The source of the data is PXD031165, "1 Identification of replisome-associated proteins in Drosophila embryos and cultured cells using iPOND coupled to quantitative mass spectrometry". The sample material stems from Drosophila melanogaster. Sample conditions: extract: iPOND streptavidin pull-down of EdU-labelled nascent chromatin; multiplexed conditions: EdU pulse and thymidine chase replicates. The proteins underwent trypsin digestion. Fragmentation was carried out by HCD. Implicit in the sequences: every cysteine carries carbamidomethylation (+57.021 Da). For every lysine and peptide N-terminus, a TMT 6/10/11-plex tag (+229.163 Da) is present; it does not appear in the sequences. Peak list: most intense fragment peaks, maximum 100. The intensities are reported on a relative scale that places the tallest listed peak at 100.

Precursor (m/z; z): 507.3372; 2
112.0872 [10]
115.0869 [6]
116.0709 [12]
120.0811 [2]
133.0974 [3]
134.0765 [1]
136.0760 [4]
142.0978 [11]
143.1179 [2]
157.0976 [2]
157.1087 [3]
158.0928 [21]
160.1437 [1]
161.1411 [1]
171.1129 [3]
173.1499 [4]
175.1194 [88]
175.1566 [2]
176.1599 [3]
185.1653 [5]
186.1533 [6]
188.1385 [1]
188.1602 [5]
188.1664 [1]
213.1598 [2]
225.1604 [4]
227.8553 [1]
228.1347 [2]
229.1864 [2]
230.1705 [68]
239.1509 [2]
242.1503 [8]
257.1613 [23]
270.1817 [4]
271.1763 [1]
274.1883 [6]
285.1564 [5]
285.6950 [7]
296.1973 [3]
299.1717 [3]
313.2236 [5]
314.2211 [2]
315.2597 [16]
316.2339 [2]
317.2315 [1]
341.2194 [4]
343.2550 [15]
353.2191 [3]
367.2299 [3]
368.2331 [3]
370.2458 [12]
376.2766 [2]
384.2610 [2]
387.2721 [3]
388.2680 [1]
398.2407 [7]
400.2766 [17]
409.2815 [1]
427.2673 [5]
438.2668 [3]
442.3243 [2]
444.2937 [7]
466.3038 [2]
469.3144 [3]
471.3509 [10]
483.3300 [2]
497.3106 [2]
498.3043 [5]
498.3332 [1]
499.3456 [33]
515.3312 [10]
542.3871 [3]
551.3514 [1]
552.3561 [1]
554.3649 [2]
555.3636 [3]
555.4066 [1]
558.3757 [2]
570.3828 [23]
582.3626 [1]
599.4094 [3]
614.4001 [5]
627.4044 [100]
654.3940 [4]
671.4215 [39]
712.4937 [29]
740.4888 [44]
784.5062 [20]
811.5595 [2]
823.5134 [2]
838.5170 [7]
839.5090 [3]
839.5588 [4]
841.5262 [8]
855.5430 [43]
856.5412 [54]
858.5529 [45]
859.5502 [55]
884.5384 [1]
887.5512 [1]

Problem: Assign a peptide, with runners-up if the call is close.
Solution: LGVAGLVR (confidence 99%)

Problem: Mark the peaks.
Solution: y_1 = 175.1194, y_2 = 274.1883, y_3 = 387.2721, y_4 = 444.2937, y_5 = 515.3312, y_6 = 614.4001, y_7 = 671.4215, b_1 = 343.2550, b_2 = 400.2766, b_3 = 499.3456, b_4 = 570.3828, b_5 = 627.4044, b_6 = 740.4888, b_7 = 839.5588, y_1-H2O = 157.1087, y_1-NH3 = 158.0928, y_2-NH3 = 257.1613, y_3-NH3 = 370.2458, y_4-NH3 = 427.2673, y_5-NH3 = 498.3043, y_7-NH3 = 654.3940, a_1 = 315.2597, a_3 = 471.3509, a_4 = 542.3871, a_5 = 599.4094, a_6 = 712.4937, a_7 = 811.5595, p-H2O²⁺ = 498.3332, VA-CO internal = 143.1179, GV internal = 157.0976, VA internal = 171.1129, LV-CO internal = 185.1653, LV internal = 213.1598, GVA internal = 228.1347, AGL internal = 242.1503, GLV internal = 270.1817, GVAG internal = 285.1564, VAGL internal = 341.2194, imm(R-NH3) = 112.0872, whole tag = 230.1705

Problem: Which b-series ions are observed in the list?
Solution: b1, b2, b3, b4, b5, b6 and b7.

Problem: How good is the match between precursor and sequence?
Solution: The m/z calculates to 507.3371, so the error is +0.2 ppm.

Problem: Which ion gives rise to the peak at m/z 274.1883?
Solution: The ion at m/z 274.1883 is y_2, corresponding to the last 2 residues (VR), charge 1+.

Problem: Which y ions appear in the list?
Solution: y1, y2, y3, y4, y5, y6 and y7.